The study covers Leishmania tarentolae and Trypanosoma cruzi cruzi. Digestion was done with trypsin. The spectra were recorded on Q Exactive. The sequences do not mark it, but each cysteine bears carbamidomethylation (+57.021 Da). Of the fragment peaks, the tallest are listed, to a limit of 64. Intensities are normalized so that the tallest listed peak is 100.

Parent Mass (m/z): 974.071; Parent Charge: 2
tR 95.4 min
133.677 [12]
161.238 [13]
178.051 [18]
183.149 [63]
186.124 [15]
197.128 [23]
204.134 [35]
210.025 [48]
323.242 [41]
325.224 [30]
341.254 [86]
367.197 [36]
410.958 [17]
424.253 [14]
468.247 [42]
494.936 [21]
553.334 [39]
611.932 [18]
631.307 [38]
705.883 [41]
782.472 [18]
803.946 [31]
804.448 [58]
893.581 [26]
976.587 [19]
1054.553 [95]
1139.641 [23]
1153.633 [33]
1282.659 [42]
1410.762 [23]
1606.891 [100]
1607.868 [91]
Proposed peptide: KLVPVKEVPLNVYTYGK (99%)
PTMs: none | Theoretical neutral mass: 1946.1241 Da | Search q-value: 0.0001 | Neutral mass: 1946.127 Da | Stretches of unproven order: K1-V3, P4-V5, P9-V12, G16-K17
Fragment assignments:
186.12: y2-18
197.13: internal-VP
204.13: y2
323.24: b3-18
325.22: internal-PVK
341.25: b3
367.20: y3
424.25: internal-VPLN
468.25: y4
553.33: internal-PVKEV
631.31: y5
705.88: y12^2
803.95: y14^2
804.45: y14^2+i
893.58: b8
1054.55: y9
1153.63: y10
1282.66: y11
1410.76: y12
1606.89: y14